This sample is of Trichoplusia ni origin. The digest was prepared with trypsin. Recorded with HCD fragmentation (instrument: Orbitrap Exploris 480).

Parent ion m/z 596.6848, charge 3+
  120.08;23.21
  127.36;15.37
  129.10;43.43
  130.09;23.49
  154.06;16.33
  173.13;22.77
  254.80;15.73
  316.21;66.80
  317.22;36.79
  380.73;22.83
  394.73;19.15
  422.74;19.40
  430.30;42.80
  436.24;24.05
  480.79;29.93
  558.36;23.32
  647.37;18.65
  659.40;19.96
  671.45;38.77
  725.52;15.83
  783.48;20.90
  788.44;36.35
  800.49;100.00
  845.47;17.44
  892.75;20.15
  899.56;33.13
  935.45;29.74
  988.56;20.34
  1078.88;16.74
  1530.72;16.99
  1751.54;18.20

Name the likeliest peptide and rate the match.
{"KRNFLETVELQIGLK": "99%"}

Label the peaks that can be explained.
317.22 y3+, 430.30 y4+, 558.36 y5+, 671.45 y6+, 800.49 y7+, 899.56 y8+, 659.40 b5+, 788.44 b6+, 394.73 b6++, 988.56 b8+, 129.10 y1-H2O+, 130.09 y1-NH3+, 436.24 b7-H2O++, 120.08 Imm-F

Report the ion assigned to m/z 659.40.
The ion b5+ accounts for m/z 659.40: the first 5 residues (KRNFL), charge 1+.

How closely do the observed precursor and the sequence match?
Calculated m/z 596.6841 implies an error of +1.1 ppm.

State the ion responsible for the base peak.
m/z 800.49 is labelled y7+, which refers to the last 7 residues (ELQIGLK), charge 1+.